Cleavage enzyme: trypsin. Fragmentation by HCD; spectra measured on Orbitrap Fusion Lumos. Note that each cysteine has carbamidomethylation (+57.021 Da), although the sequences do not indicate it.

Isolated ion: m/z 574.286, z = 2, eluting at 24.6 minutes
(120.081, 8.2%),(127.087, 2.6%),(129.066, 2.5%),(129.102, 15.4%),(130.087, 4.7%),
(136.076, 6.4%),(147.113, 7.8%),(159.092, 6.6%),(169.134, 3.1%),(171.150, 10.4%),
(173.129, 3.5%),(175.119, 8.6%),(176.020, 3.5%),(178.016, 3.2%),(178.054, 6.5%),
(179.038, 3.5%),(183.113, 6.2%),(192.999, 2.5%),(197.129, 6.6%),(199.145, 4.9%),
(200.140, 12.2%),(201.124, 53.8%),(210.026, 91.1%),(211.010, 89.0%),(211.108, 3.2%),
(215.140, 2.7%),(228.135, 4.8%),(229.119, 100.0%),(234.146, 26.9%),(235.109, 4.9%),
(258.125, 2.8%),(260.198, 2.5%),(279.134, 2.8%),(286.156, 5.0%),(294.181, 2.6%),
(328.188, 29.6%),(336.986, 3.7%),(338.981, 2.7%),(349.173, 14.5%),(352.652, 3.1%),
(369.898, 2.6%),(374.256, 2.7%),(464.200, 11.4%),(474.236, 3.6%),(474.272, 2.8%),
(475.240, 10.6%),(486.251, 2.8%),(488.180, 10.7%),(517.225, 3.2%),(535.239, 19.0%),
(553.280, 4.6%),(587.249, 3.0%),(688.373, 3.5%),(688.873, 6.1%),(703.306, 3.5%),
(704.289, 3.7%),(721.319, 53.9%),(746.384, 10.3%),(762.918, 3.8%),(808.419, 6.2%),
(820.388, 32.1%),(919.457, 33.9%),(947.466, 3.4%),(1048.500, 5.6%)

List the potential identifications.
VEVVWADN(+0.98)SK
Confidence: 0.99

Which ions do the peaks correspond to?
y1-H2O 129.102, y1-NH3 130.087, y1 147.113, W immonium 159.092, internal-VV-CO 171.150, internal-VV 199.145, a2 201.124, b2-H2O 211.108, b2 229.119, y2 234.146, internal-WA 258.125, internal-VW 286.156, b3 328.188, y3 349.173, y6-NH3(2+) 352.652, y4 464.200, internal-WADN(+0.98) 488.180, y5-H2O 517.225, y5 535.239, y6-H2O 703.306, y6-NH3 704.289, y6 721.319, y7 820.388, y8 919.457, y9 1048.500

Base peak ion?
Identity of m/z 229.119: b2 - the first 2 residues (VE), charge 1+.

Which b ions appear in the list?
b2 and b3.

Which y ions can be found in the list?
y1, y2, y3, y4, y5, y6, y7, y8 and y9.

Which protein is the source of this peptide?
(E3-independent) E2 ubiquitin-conjugating enzyme (UBE2O, Q9C0C9), residues 690 to 699.